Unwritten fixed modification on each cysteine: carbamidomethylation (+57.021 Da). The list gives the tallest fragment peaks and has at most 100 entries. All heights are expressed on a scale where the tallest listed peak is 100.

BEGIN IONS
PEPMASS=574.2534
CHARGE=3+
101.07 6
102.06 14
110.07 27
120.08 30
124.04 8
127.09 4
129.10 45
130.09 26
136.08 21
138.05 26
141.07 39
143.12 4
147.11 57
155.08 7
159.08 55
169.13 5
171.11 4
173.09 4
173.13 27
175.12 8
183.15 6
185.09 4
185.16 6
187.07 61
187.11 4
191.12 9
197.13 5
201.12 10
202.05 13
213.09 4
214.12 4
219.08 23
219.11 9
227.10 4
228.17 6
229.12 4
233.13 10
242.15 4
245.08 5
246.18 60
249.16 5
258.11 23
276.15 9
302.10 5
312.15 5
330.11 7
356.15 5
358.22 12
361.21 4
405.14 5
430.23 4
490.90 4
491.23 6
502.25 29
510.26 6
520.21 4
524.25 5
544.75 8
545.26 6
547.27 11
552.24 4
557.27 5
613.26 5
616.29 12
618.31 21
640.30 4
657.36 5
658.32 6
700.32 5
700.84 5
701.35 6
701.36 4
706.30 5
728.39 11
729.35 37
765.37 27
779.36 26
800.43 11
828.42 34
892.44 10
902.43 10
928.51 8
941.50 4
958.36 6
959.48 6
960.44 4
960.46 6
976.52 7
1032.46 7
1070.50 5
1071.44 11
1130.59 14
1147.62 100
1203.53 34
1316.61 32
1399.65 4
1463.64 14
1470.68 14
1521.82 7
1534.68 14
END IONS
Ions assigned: 147.11 y1 +K | 246.18 y2 +V | 361.21 y3 +D | 547.27 y5 +GE | 618.31 y6 +A | 765.37 y7 +F | 902.43 y8 +H | 544.75 y10^2+ +EG | 1203.53 y11 +D | 1316.61 y12 +I | 1463.64 y13 +M(ox) | 1534.68 y14 +A | 187.07 b2 +GE | 258.11 b3 +A | 405.14 b4 +M(ox) | 129.10 y1-H2O | 130.09 y1-NH3 | 228.17 y2-H2O | 1070.50 y10-H2O | 1399.65 y13-CH4SO | 1470.68 y14-CH4SO | 159.08 a2 | 302.10 internal DEG | 102.06 Imm-E | 110.07 Imm-H | 120.08 Imm-F
Match: GEAM(ox)IDEGHFAGEDVK
Confidence: firm
PTMs: oxidation on M4
Chemical formula: C72H109N19O28S
Calculated monoisotopic mass: 1719.7410 Da
Intensity explained: 45%
Cleavages seen: 12 of 15
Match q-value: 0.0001
From protein: Spectrin alpha chain, non-erythrocytic 1 (sptan1, A0A8M9PQF2)
Protein positions: 847-862
Organism: Danio rerio
Order not fixed by the main ion series: G1-E2, E7-G8, G12-E13

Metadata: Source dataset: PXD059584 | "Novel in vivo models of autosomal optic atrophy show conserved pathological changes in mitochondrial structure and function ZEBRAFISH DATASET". Organism of origin: Danio rerio. Recorded for this sample: material: larval heads. Protein cleavage by trypsin. Measured on Q Exactive. Charge deconvolution was applied to those fragments whose charge was readable.